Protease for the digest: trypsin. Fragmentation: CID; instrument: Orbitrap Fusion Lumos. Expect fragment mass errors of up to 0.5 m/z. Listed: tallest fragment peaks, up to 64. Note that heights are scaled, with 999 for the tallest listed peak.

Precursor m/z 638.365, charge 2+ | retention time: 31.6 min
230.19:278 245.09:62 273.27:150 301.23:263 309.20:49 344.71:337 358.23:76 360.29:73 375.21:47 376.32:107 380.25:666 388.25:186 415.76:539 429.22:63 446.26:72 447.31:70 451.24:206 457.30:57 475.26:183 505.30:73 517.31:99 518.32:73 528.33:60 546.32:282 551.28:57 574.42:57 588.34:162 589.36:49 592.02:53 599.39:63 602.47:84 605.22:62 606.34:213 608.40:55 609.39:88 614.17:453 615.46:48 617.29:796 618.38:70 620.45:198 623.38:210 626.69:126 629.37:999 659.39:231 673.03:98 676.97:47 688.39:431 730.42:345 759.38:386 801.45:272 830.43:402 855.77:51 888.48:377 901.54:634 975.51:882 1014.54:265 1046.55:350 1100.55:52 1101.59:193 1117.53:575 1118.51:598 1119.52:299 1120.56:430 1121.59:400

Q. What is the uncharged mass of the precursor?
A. The neutral mass is 1274.715 Da, from (m/z − 1.00728) × 2.

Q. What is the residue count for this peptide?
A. Its length is 12 residues.

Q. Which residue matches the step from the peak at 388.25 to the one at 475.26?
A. The spacing of 87.01 matches serine (S), whose residue mass is 87.03.

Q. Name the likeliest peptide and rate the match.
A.
- (+229.16)-ASSAAAAAALSR, 0.99

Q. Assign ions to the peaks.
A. 245.09: y_2-NH3, 273.27: a_1, 301.23: b_1, 358.23: y_3-NH3, 360.29: a_2, 375.21: y_3, 388.25: b_2, 429.22: y_4-NH3, 446.26: y_4, 457.30: b_3-H2O, 475.26: b_3, 517.31: y_5, 528.33: b_4-H2O, 546.32: b_4, 588.34: y_6, 599.39: b_5-H2O, 617.29: b_5, 618.38: b_5 13C, 629.37: parent-H2O++, 659.39: y_7, 688.39: b_6, 730.42: y_8, 759.38: b_7, 801.45: y_9, 830.43: b_8, 888.48: y_10, 901.54: b_9, 975.51: y_11, 1014.54: b_10, 1101.59: b_11

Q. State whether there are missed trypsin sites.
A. The peptide contains none.

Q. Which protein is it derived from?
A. E3 ubiquitin-protein ligase RNF169 (RNF169, Q8NCN4), residues 10 to 21.